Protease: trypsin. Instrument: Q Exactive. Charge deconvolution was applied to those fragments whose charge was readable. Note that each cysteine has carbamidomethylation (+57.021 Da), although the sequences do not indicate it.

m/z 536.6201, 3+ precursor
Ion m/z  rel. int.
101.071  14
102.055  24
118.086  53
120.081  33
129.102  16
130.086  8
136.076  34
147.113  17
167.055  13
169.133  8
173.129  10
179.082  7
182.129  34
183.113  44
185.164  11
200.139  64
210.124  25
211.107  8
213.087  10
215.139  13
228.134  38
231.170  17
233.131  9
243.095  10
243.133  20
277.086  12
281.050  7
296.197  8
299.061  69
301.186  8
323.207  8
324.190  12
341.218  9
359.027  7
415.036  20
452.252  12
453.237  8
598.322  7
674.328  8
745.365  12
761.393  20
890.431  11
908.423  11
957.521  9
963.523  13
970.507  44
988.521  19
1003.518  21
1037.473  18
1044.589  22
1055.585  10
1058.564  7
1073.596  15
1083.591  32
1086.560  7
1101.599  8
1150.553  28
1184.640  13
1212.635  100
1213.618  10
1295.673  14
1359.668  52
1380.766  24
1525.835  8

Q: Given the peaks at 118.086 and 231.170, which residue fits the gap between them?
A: The match is leucine or isoleucine (L/I): gap 113.084, residue mass 113.084.

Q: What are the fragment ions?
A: {"101.071": "a1", "102.055": "E immonium", "118.086": "y1", "136.076": "Y immonium", "200.139": "a2", "210.124": "b2-H2O", "211.107": "b2-NH3", "215.139": "internal IE-CO", "228.134": "b2", "231.170": "y2", "243.133": "internal IE", "277.086": "internal EM(ox)", "323.207": "b3-H2O", "324.190": "b3-NH3", "341.218": "b3", "452.252": "b4-H2O", "453.237": "b4-NH3", "957.521": "y8-H2O", "970.507": "b8-H2O", "988.521": "b8", "1083.591": "b9-H2O", "1101.599": "b9", "1212.635": "b10-H2O", "1213.618": "b10-NH3", "1359.668": "b11-H2O"}

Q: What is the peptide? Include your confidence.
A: {"QVIEYARQLEM(ox)IV": 0.99}

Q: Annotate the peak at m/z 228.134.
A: It is b2 at m/z 228.134: the first 2 residues (QV), charge 1+.

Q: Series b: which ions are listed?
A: b2, b3, b8 and b9.

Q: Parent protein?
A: 26S proteasome non-ATPase regulatory subunit 8 (psmd8, Q6IQH4), residues 255 to 267.